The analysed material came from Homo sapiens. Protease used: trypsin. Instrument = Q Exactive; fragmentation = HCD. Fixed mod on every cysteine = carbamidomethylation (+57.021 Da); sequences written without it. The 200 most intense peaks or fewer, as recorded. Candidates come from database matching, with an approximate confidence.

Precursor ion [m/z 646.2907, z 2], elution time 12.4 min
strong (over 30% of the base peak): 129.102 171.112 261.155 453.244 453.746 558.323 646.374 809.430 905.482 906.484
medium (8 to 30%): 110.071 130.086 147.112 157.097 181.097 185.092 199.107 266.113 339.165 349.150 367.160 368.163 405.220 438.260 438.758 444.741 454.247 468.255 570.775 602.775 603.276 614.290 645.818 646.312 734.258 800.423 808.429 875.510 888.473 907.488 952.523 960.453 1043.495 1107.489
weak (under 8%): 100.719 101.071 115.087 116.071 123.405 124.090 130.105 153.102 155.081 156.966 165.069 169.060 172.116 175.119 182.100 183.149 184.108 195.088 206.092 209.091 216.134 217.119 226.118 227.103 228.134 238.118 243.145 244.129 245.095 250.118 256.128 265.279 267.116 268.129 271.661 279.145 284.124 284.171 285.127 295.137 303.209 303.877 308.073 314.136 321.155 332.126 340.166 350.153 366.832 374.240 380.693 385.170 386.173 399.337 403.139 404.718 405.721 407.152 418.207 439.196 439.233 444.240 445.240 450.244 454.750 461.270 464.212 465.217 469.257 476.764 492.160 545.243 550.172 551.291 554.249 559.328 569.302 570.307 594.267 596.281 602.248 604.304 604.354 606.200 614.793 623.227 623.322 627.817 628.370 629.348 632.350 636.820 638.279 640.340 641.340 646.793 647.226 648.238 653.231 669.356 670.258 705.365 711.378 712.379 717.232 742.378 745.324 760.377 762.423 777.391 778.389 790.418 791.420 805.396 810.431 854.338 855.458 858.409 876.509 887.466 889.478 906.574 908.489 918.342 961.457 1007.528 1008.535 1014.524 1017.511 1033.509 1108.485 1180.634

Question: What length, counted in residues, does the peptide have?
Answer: Its length is 11 residues.

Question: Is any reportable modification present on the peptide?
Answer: Yes - oxidation on M3.

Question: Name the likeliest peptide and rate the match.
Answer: SPM(ox)CNQPSINK
Chance of being right: 99%

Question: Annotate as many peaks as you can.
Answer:
129.102 → y1-H2O
558.323 → y5
261.155 → y2
960.453 → y8
157.097 → a2
147.112 → y1
602.775 → y10^2
570.775 → y10-CH4SO^2
734.258 → b6
800.423 → y7
614.290 → prec-CH4SO^2
1043.495 → y9-CH4SO
130.086 → y1-NH3
185.092 → b2
1107.489 → y9
603.276 → y10^2+i
244.129 → y2-NH3
669.356 → y6-NH3
961.457 → y8+i
374.240 → y3
670.258 → b6-CH4SO
717.232 → b6-NH3
461.270 → y4
647.226 → int. PM(ox)CNQ
559.328 → y5+i
550.172 → int. M(ox)CNQ
614.793 → prec-CH4SO^2+i
444.240 → y4-NH3
554.249 → y9^2
1108.485 → y9+i
606.200 → b5
594.267 → y10-NH3^2
268.129 → b3-CH4SO
492.160 → b4
918.342 → b8
545.243 → y9-H2O^2
403.139 → int. CNQ
332.126 → b3
130.105 → y1-H2O+i
243.145 → y2-H2O
101.071 → immonium Q

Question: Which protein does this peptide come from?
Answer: 3',5'-cyclic-AMP phosphodiesterase 4D (PDE4D, Q08499), residues 255 to 265.

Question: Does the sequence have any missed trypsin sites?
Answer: No site was missed.

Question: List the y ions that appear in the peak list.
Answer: y1, y2, y3, y4, y5, y7, y8, y9 and y10.

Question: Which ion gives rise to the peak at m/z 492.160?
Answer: The peak at m/z 492.160 comes from b4, that is, the first 4 residues (SPMC), charge 1+.